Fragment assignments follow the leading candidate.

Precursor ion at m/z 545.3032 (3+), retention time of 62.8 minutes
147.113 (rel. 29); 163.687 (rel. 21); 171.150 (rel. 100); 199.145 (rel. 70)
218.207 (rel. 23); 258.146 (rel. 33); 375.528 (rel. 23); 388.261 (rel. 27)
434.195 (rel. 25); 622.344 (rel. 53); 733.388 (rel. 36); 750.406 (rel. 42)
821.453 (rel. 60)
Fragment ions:
m/z 147.113: y1 +K
m/z 388.261: y3 +LQ
m/z 622.344: y5 +YA
m/z 750.406: y6 +Q
m/z 821.453: y7 +A
m/z 199.145: b2 +VV
m/z 258.146: y2-NH3
m/z 733.388: y6-NH3
m/z 171.150: a2
Best match: VVISGSGNVAQYALQK (0.90)
Monoisotopic mass: 1632.8835 Da
Share of listed intensity explained: 83%
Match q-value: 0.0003
Protein match: Glutamate dehydrogenase (gdhA, A0A0H2ZR49)
Precursor neutral mass: 1632.888 Da
Order not shown by the fragments: I3-V9, Y12-A13, L14-Q15

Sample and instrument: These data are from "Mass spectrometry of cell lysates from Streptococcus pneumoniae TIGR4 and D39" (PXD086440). The study's record names Streptococcus pneumoniae TIGR4 and Streptococcus pneumoniae D39. Sample details: strain: TIGR4; genotype: wild type; material: cell lysate; extract: size-exclusion fractions 4-5, >10 kDa, SDS-PAGE band. Proteins were proteolysed with trypsin. Measured on Q Exactive HF.